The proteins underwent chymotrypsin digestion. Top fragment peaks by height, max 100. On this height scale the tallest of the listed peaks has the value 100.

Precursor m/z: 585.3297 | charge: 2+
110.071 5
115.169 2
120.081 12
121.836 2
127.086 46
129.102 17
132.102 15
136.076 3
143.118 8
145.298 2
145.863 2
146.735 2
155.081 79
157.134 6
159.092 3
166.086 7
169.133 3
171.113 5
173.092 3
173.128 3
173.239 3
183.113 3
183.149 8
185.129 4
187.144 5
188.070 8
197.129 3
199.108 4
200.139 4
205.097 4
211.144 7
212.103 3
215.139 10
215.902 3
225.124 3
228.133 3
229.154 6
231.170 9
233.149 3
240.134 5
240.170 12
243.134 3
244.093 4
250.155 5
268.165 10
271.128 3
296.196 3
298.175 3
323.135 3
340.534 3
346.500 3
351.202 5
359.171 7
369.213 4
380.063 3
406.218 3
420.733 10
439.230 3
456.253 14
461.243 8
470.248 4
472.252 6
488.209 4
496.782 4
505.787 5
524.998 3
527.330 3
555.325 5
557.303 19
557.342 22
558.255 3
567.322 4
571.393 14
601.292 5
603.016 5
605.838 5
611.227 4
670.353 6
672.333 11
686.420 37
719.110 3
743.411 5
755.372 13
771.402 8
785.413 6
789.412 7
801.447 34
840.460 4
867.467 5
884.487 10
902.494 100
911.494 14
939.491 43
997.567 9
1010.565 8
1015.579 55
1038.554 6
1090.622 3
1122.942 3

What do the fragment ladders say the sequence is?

At charge 2+, a precursor m/z of 585.3297 gives a neutral mass of 1168.645 Da.

y ladder as read from the C-terminus, with water plus a proton (19.018) as the base:
y1 132.102: +113.084 = L/I
y2 231.170: +99.068 = V
y(n) 571.393: +340.223 = a gap (residues unknown)
y(n) 686.420: +115.027 = D
y(n) 801.447: +115.027 = D
y(n) 902.494: +101.047 = T
y(n) 1015.579: +113.085 = L/I
Final y -> MH+: 154.07 = a gap, perhaps G + P

b ladder, starting at 1.007 for a proton, read from the N-terminus:
b2 155.081: +154.074 = a gap, perhaps G + P
b3 268.165: +113.084 = L/I
b4 369.213: +101.048 = T
b(n) 755.372: +386.159 = a gap (residues unknown)
b(n) 939.491: +184.119 = a gap, perhaps A + L/I
b(n) 1038.554: +99.063 = V
Delta (MH+ - H2O - last b): 113.09 = L/I

Across the two ladders, b 755.372 to the complement of y 571.393: 156.11 = R

The steps fix (154.074 Da)LTDDR(184.119 Da)VL, where a mass stands for residues that they leave open. Each L may be isoleucine.

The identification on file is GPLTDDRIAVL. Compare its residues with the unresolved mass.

GP accounts for the 154.074 gap (calc. 154.074).
IA accounts for the 184.119 gap (calc. 184.121).
Calculated mass 1168.645 Da; observed 1168.645 Da.

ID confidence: 0.99
Fragment matches: a2 = 127.086, y1 = 132.102, int. AV-CO = 143.118, b2 = 155.081, int. IA-CO = 157.134, int. AV = 171.113, int. PL-CO = 183.149, int. IA = 185.129, int. LT-CO = 187.144, int. LT-H2O = 197.129, int. PL = 211.144, int. LT = 215.139, y2 = 231.170, a3 = 240.170, b3-H2O = 250.155, b3 = 268.165, b4-H2O = 351.202, b4 = 369.213, int. DRIA = 456.253, b9-H2O++ = 461.243, b9++ = 470.248, int. TDDR = 488.209, y5 = 571.393, y6 = 686.420, b7 = 755.372, y7 = 801.447, y8-H2O = 884.487, y8 = 902.494, a9 = 911.494, b9 = 939.491, y9-H2O = 997.567, a10 = 1010.565, y9 = 1015.579, b10 = 1038.554